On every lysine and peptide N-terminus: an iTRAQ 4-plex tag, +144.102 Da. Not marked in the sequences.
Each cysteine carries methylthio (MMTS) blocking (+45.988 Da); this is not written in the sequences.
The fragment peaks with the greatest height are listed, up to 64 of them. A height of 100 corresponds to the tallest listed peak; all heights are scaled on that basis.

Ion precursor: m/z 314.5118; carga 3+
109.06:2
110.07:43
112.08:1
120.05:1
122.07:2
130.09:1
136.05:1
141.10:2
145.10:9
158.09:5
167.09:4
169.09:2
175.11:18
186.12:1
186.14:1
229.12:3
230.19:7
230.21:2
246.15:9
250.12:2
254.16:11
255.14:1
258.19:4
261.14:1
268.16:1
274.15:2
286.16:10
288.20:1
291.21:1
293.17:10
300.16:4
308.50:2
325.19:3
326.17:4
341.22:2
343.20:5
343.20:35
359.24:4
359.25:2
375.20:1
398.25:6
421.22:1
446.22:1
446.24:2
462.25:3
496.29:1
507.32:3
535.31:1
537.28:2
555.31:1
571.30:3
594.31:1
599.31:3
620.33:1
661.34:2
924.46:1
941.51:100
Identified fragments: 246.15 = y2, 343.20 = y3, 537.28 = y5, 258.19 = b1, 462.25 = b3, 599.31 = b4, 300.16 = b4^2, 229.12 = y2-NH3, 325.19 = y3-H2O, 326.17 = y3-NH3, 341.22 = b2-CH4SO, 398.25 = b3-CH4SO, 535.31 = b4-CH4SO, 375.20 = b6-H2O^2, 230.19 = a1, 571.30 = a4, 293.17 = precursor-CH4SO^3, 308.50 = precursor-H2O^3, 941.51 = precursor
Candidate: IM[+15.9949]GHPAR
Reliability: almost certain
Modified residues: oxidation on M2 | Molecular formula: C37[13C]3H68N13[15N]O10S | Mass error: +10.7 ppm | Matched intensity: 57% | Backbone bonds with an ion: 5 of 6 | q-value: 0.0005 | Precursor neutral mass: 940.514 Da | Residues whose order the peaks leave open: A6-R7

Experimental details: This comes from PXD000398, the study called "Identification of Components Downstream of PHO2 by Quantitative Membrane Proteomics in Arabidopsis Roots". organism=Arabidopsis thaliana. Root membrane proteins were digested with trypsin, labelled with iTRAQ 4-plex and fractionated by SCX. LC-MS/MS ran on a Waters Q-TOF Premier (replicate 1) or an AB SCIEX TripleTOF 5600 (replicates 2 and 3). Digested with trypsin. Spectra were acquired on TripleTOF 5600.